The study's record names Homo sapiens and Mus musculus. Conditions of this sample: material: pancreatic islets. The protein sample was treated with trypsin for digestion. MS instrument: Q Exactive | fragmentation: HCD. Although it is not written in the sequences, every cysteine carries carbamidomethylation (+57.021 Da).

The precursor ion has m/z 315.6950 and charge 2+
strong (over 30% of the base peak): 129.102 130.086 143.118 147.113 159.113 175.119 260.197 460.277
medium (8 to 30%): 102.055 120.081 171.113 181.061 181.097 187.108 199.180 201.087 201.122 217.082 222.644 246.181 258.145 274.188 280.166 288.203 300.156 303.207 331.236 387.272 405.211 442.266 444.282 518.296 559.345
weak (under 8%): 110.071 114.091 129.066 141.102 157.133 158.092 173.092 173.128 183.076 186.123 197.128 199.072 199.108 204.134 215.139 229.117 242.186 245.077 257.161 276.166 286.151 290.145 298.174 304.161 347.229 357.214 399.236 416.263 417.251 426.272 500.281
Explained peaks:
- 460.277: y5+
- 171.113: b2+
- 442.266: b5+
- 114.091: y1-H2O+
- 143.118: a2+
Plausible peptides: {"VAGITGL": 0.25, "VAGITGI": 0.25, "another sequence or form": 0.50}
Precursor neutral mass: 629.375 Da